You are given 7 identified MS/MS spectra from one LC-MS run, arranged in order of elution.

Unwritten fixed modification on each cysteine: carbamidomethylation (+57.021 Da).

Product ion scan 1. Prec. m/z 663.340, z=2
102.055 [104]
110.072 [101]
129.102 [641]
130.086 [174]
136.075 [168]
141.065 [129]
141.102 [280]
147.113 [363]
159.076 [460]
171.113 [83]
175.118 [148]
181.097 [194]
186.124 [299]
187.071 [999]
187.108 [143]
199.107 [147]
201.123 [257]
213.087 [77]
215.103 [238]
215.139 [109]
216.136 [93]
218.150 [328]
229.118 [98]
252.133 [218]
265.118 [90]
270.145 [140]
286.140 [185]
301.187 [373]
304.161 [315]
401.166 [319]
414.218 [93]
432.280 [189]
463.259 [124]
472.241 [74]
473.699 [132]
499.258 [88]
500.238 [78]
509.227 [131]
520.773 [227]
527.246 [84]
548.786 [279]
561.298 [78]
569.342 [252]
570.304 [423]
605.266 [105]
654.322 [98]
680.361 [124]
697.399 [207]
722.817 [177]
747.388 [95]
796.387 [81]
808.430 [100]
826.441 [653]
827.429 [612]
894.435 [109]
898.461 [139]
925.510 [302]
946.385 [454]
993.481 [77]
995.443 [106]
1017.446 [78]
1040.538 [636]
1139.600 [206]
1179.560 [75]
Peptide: GEVDVEQHTLAK (confident)
Fragment annotation: immonium E (102.055), immonium H (110.072), y1-H2O (129.102), y1-NH3 (130.086), y1 (147.113), a2 (159.076), b2 (187.071), internal VD-CO (187.108), y2-NH3 (201.123), internal VD (215.103), internal TL (215.139), y2 (218.150), internal EV (229.118), b3 (286.140), b4 (401.166), y4 (432.280), y8²⁺ (463.259), a5 (472.241), b5 (500.238), y9²⁺ (520.773), y10-H2O²⁺ (561.298), y5 (569.342), y10²⁺ (570.304), y6 (697.399), y7-H2O (808.430), y7 (826.441), y8 (925.510), b9 (995.443), y9 (1040.538), y10 (1139.600), b11 (1179.560)

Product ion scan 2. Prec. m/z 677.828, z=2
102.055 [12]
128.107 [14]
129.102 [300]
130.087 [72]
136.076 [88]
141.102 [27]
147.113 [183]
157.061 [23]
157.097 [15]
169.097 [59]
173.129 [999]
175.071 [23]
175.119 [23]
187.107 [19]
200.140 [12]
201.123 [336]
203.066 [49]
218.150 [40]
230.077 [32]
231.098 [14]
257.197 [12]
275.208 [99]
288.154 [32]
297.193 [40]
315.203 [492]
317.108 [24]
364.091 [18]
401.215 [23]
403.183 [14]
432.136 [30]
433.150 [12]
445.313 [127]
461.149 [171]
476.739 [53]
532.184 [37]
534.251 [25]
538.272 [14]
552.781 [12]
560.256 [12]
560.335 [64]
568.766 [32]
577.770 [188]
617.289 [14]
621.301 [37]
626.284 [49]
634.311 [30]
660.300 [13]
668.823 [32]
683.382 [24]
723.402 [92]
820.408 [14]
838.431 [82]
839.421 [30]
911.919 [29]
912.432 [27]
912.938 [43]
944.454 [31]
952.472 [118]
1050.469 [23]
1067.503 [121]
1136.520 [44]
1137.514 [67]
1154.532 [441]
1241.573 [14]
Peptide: SLSDNDYDGIKK (confident)
Species: Homo sapiens
Fragment annotation: y1-H2O (129.102), y1-NH3 (130.087), immonium Y (136.076), y1 (147.113), a2 (173.129), internal SD-CO (175.071), b2 (201.123), internal SD (203.066), internal DN (230.077), y2-H2O (257.197), y2 (275.208), b3 (288.154), internal SDN (317.108), b4 (403.183), internal SDND (432.136), y4 (445.313), y8²⁺ (476.739), y9²⁺ (534.251), y5 (560.335), y10-H2O²⁺ (568.766), y10²⁺ (577.770), y11²⁺ (634.311), precursor-H2O²⁺ (668.823), y6 (723.402), y7 (838.431), y8 (952.472), y9-NH3 (1050.469), y9 (1067.503), y10-H2O (1136.520), y10-NH3 (1137.514), y10 (1154.532)

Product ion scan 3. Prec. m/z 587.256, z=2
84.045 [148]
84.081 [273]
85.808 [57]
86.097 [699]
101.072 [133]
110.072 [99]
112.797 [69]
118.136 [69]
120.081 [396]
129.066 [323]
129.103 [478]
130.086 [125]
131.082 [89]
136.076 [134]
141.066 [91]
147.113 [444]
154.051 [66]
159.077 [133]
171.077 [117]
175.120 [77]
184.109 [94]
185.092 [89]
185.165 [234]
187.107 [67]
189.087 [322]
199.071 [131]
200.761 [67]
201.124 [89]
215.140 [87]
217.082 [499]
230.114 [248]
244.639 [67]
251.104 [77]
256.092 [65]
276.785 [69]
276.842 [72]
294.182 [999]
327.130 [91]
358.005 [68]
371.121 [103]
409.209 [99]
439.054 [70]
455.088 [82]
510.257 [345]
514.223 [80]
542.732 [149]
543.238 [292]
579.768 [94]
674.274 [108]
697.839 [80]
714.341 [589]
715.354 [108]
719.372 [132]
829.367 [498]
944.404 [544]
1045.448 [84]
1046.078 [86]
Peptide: AGTDDGFTDFK (confident)
Species: Homo sapiens
Fragment annotation: immonium K-NH3 (84.081), a2 (101.072), immonium F (120.081), b2 (129.066), y1-H2O (129.103), y1-NH3 (130.086), internal GT-CO (131.082), internal GT-H2O (141.066), y1 (147.113), internal GT (159.077), internal TD-CO (189.087), internal TD-H2O (199.071), internal TD (217.082), b3 (230.114), y2 (294.182), b4-H2O (327.130), y3 (409.209), y4 (510.257), y9-H2O²⁺ (514.223), y10-H2O²⁺ (542.732), y6 (714.341), y7 (829.367), y8 (944.404), y9 (1045.448)

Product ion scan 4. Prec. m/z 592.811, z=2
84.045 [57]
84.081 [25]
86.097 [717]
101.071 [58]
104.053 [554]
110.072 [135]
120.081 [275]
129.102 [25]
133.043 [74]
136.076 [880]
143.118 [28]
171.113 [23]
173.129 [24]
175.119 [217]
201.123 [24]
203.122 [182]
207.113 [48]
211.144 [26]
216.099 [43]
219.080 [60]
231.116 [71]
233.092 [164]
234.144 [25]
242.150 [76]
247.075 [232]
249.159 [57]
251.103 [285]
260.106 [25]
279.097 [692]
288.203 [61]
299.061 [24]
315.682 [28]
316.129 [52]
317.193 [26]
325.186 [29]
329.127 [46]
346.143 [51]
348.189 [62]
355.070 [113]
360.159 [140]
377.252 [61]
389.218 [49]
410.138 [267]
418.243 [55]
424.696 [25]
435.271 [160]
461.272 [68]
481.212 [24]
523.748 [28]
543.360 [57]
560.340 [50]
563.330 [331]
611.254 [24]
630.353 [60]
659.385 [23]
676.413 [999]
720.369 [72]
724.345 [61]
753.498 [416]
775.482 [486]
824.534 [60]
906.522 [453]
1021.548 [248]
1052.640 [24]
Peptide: YDMVLQFLR (confident)
Species: Homo sapiens
Fragment annotation: immonium Q-NH3 (84.045), immonium L/I (86.097), immonium Q (101.071), immonium M (104.053), immonium F (120.081), immonium Y (136.076), y1 (175.119), internal MV-CO (203.122), internal DM-CO (219.080), internal MV (231.116), internal LQ (242.150), internal DM (247.075), a2 (251.103), b2 (279.097), y2 (288.203), internal DMV (346.143), internal LQF (389.218), b3 (410.138), y3-NH3 (418.243), y3 (435.271), y4 (563.330), y5-NH3 (659.385), y5 (676.413), y6 (775.482), y7 (906.522), y8 (1021.548)

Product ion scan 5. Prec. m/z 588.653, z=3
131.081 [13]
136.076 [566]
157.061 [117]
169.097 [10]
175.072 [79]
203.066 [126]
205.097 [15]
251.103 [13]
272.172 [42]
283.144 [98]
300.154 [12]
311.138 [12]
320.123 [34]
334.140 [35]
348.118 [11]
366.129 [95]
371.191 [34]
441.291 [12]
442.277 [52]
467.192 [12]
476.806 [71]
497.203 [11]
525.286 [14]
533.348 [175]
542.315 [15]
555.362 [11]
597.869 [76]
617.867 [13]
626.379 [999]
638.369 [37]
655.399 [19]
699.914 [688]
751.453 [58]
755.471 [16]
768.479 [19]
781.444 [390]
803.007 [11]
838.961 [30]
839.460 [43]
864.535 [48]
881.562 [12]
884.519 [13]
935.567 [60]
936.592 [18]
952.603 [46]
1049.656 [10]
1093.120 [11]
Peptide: SDYFGEIALLLNRPR (confident)
Species: Homo sapiens
Fragment annotation: immonium Y (136.076), a2 (175.072), b2 (203.066), internal FG (205.097), y2 (272.172), internal YF-CO (283.144), internal GEI (300.154), internal YF (311.138), internal FGE (334.140), b3-H2O (348.118), b3 (366.129), internal GEIA (371.191), y7²⁺ (441.291), y8²⁺ (476.806), internal YFGE (497.203), y4-NH3 (525.286), y9²⁺ (533.348), y4 (542.315), y10²⁺ (597.869), y11-NH3²⁺ (617.867), y11²⁺ (626.379), y5-NH3 (638.369), y5 (655.399), y12²⁺ (699.914), y6-NH3 (751.453), y6 (768.479), y13²⁺ (781.444), y14²⁺ (838.961), y14²⁺ M+1 (839.460), y7-NH3 (864.535), y7 (881.562), y8 (952.603)

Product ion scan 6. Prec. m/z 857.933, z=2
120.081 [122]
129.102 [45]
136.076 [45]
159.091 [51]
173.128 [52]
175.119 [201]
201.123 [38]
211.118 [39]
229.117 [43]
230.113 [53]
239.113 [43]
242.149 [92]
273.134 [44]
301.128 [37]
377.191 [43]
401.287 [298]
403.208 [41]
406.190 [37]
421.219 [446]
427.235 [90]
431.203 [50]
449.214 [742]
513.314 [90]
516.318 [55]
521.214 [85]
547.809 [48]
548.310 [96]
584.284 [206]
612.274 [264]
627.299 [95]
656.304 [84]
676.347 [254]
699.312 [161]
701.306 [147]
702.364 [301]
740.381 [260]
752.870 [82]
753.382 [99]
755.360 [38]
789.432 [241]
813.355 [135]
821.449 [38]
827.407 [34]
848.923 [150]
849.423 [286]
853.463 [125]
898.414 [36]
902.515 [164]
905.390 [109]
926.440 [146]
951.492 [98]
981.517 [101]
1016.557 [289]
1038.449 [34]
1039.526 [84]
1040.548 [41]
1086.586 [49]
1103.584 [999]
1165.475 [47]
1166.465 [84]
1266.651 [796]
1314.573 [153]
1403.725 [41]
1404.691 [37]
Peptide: (pyro)-QVTHYSNLLCDLLR (confident)
Species: Homo sapiens
Fragment annotation: immonium Y (136.076), internal VT-CO (173.128), y1 (175.119), internal VT (201.123), internal TH-CO (211.118), internal DL (229.117), internal TH (239.113), internal HY-CO (273.134), internal HY (301.128), y3 (401.287), a4 (421.219), b4-H2O (431.203), b4 (449.214), y4 (516.318), a5 (584.284), b5 (612.274), y5 (676.347), b6 (699.312), y11²⁺ (702.364), y6 (789.432), b7 (813.355), precursor-H2O²⁺ (848.923), precursor-NH3²⁺ (849.423), y7 (902.515), b8 (926.440), y8 (1016.557), b9 (1039.526), y9 (1103.584), y10 (1266.651), b11 (1314.573), y11 (1403.725)

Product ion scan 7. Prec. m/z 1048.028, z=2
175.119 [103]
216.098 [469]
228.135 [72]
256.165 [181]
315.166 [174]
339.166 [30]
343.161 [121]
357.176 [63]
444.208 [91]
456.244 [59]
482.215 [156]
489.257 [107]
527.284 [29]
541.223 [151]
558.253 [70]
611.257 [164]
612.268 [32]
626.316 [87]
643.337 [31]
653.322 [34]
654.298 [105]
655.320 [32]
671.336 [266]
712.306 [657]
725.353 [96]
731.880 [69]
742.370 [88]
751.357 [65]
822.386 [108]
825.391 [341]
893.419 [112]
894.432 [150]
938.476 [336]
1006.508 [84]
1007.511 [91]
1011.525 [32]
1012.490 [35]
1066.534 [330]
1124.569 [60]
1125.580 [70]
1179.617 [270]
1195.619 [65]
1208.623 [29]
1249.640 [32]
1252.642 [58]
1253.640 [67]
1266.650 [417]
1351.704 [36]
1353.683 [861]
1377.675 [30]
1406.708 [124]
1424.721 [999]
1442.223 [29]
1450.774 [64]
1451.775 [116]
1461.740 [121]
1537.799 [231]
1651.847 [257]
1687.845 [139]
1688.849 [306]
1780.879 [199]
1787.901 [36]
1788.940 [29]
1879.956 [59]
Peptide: SQVENLASSLQLITECFR (confident)
Species: Homo sapiens
Fragment annotation: y1 (175.119), b2 (216.098), internal QV (228.135), b3 (315.166), internal QVE-H2O (339.166), internal VEN (343.161), internal QVE (357.176), b4 (444.208), internal VENL (456.244), y3 (482.215), b5-NH3 (541.223), b5 (558.253), y4 (611.257), a6 (643.337), b6-H2O (653.322), b6 (671.336), y5 (712.306), b7-NH3 (725.353), b7 (742.370), y6 (825.391), y7 (938.476), b10-NH3 (1012.490), y8 (1066.534), y9 (1179.617), b12-H2O (1252.642), b12-NH3 (1253.640), y10 (1266.650), y11 (1353.683), y12-H2O (1406.708), y12 (1424.721), y13 (1537.799), y14 (1651.847), y15 (1780.879), y16 (1879.956)

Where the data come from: This sample is of Homo sapiens origin. Recorded for this sample: run type: fraction series; strain: Hep3B; material: cells; health: hepatocellular carcinoma; method: Q Exactive, data-dependent LC-MS/MS; fraction: fraction 17. The data were collected using HCD fragmentation.